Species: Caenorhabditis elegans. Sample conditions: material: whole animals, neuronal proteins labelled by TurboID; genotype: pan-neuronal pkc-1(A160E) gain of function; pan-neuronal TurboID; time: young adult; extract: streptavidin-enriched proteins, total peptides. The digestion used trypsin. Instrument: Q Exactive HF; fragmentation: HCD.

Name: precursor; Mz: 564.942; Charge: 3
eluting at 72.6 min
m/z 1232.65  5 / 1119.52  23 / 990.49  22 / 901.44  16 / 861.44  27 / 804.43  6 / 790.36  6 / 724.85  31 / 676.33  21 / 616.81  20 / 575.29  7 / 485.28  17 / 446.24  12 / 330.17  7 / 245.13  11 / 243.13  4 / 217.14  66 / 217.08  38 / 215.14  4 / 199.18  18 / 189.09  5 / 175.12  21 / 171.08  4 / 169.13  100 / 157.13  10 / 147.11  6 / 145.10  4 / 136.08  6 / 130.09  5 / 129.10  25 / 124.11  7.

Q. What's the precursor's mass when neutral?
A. A neutral mass of 1691.804 Da follows from (m/z − 1.00728) × 3.

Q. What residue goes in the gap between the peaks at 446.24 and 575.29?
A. A difference of 129.05 is observed; it matches glutamate (E), residue mass 129.04.

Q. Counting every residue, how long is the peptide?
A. Residue count: 15.

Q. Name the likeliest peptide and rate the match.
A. {"LMSEIEEGKTEAAER": "99%"}

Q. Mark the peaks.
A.
y1 175.12
int(SE-CO) 189.09
int(EI-CO) 215.14
int(SE) 217.08
a2 217.14
int(EI) 243.13
b2 245.13
int(SEI) 330.17
y4 446.24
y5 575.29
y11++ 616.81
y6 676.33
y13++ 724.85
y14++ 790.36
y7 804.43
y8 861.44
y9 990.49
y10 1119.52

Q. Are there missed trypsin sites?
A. The count is 1, after K9.

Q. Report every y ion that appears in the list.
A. y1, y4, y5, y6, y7, y8, y9, y10, y11, y13 and y14.

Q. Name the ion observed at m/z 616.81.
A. m/z 616.81 is labelled y11++, which refers to the last 11 residues (IEEGKTEAAER), charge 2+.

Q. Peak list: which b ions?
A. b2.